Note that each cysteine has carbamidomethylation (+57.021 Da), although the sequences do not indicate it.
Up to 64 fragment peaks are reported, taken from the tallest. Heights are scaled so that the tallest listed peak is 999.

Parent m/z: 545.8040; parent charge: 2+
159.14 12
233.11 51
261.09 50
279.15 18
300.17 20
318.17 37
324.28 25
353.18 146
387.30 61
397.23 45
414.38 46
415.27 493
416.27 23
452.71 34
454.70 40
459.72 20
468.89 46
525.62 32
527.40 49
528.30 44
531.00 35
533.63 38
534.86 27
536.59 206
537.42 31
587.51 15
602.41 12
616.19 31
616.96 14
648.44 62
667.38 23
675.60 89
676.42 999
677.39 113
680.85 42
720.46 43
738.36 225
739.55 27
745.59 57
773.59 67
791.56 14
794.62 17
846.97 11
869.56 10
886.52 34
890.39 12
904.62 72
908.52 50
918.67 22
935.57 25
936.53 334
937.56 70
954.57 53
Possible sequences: {"SVR[+10.0083]PPEPYK[+8.0142]": "confident"}
Theoretical neutral mass: 1089.5938 Da; Bond coverage: 5 of 8; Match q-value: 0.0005; Order not shown by the fragments: S1-V2, P4-E6
Peaks accounted for: 318.17 = y2, 415.27 = y3, 738.36 = y6, 904.62 = y7, 353.18 = b3, 676.42 = b6, 773.59 = b7, 936.53 = b8, 300.17 = y2-H2O, 397.23 = y3-H2O, 527.40 = y4-NH3, 720.46 = y6-H2O, 886.52 = y7-H2O, 648.44 = a6, 908.52 = a8, 536.59 = prec-H2O++, 416.27 = y3 iso1, 677.39 = b6 iso1, 739.55 = y6 iso1, 937.56 = b8 iso1

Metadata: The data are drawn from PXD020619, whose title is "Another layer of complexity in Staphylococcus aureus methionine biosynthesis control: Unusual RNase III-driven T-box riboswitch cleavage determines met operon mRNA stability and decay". organism=Staphylococcus aureus subsp. aureus str. Newman. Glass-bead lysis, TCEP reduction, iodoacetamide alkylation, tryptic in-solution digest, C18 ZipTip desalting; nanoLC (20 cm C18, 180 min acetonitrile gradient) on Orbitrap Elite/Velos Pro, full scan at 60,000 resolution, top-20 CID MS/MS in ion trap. Conditions of this sample: strain: Newman; material: cells; medium: chemically defined medium without methionine; treatment: methionine addition after methionine deprivation; dose: 10 mM methionine. Proteolysis was carried out with trypsin. Fragment tolerance: 0.5 m/z.